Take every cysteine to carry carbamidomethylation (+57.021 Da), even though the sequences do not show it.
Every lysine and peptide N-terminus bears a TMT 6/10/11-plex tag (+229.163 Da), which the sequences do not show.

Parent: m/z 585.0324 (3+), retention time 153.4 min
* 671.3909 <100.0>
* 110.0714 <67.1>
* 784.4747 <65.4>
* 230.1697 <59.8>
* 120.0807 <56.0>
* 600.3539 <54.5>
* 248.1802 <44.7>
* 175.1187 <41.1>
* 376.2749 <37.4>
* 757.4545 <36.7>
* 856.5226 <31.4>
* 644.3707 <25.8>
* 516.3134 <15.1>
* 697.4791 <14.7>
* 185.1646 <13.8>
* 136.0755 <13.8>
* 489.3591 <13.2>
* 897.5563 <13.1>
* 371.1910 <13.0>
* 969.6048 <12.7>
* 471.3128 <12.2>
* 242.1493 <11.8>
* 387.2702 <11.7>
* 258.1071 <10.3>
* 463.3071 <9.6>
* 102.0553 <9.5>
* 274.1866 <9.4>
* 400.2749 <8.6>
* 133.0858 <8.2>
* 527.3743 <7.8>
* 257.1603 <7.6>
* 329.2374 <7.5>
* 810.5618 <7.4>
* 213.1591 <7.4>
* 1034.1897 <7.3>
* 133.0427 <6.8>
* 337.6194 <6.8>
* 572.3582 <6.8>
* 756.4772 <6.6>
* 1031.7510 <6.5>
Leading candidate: VAAEALLVLQELVR (high, 99%)
Chemical formula: C77[13C]4H142N19[15N]O22
Explained intensity: 66%
Cleavages seen: 13 of 13
Protein: Cullin-associated NEDD8-dissociated protein 2 (Cand2, Q6ZQ73)
Residues: 536-549
Protein's organism: Mus musculus
Residues the ladder does not order: none
Peaks accounted for: 102.0553 [imm(E)] | 175.1187 [y1] | 185.1646 [int. LV-CO] | 213.1591 [int. LV] | 230.1697 [intact tag] | 242.1493 [int. LQ] | 257.1603 [y2-NH3] | 258.1071 [int. QE] | 274.1866 [y2] | 329.2374 [b1] | 371.1910 [int. LQE] | 387.2702 [y3] | 400.2749 [b2] | 471.3128 [b3] | 516.3134 [y4] | 572.3582 [a4] | 600.3539 [b4] | 644.3707 [y5] | 671.3909 [b5] | 756.4772 [a6] | 757.4545 [y6] | 784.4747 [b6] | 856.5226 [y7] | 897.5563 [b7] | 969.6048 [y8]

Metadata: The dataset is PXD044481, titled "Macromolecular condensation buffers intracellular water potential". The sample analysed here came from Mus musculus. Sample conditions: material: primary lung fibroblasts; tmt channels: control, hypoosmotic, hyperosmotic, low temperature, high temperature (duplicates) mixed in one run. The protein sample was treated with trypsin for digestion. Note that the data were acquired on Q Exactive with HCD fragmentation.